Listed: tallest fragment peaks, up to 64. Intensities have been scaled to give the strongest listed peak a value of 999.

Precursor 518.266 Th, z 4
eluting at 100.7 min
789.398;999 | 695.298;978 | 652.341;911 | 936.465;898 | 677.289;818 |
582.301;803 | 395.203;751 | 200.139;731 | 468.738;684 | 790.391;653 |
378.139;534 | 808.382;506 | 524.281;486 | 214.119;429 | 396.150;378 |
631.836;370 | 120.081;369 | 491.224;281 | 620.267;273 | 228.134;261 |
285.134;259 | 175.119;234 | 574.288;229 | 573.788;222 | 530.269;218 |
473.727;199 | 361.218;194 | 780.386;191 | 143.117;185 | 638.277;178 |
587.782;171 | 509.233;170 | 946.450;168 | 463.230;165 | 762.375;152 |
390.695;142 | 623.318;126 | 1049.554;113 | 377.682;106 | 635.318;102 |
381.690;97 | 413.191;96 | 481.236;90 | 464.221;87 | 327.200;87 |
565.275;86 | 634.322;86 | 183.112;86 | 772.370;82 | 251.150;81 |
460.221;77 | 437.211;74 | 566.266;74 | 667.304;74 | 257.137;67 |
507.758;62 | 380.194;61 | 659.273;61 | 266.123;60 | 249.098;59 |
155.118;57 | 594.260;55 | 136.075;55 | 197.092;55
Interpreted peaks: y1+ +R at 175.119, y3+ +SV at 361.218, y4+ +Y at 524.281, y5+ +Q at 652.341, y6+ +H at 789.398, y6++ at 395.203, y7+ +F at 936.465, y7++ at 468.738, y8+ +I at 1049.554, y9++ +N at 582.301, y10++ +V at 631.836, b3+ +EEH at 396.150, b4+ +L at 509.233, b5+ +E at 638.277, b6+ +G at 695.298, b7+ +I at 808.382, y5-NH3+ at 635.318, y6-NH3+ at 772.370, y7-NH3++ at 460.221, y9-NH3++ at 573.788, y10-NH3++ at 623.318, b3-H2O+ at 378.139, b4-H2O+ at 491.224, b5-H2O+ at 620.267, b6-H2O+ at 677.289, a4+ at 481.236, a6+ at 667.304, a7+ at 780.386, internal NI-CO at 200.139, internal VN at 214.119, internal NI at 228.134, internal HL at 251.150, internal FH-CO at 257.137, internal HQ at 266.123, internal FH at 285.134, internal IVN at 327.200, internal EHL at 380.194, internal FHQ at 413.191, internal HLEG at 437.211, immonium F at 120.081, immonium Y at 136.075, y9-NH3++ isotope at 574.288
What it could be:
1) EEHLEGIVNIFHQYSVR - 99%
Calculated monoisotopic mass: 2069.0330 Da
Matched intensity: 83%
Cleavages seen: 13 of 16
Protein match: Protein S100-A12 (S100A12, P80511)
Species: Homo sapiens
Termini: one end was not made by the enzyme
Residues the ladder does not order: E1-H3, S15-V16

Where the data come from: The sample material stems from Homo sapiens. Conditions of this sample: material: L-PRF conditioned medium; extract: conditioned medium, 3 kDa ultrafiltration. Proteolysis was carried out with trypsin. Note that the data were acquired on LTQ Orbitrap Elite with HCD fragmentation.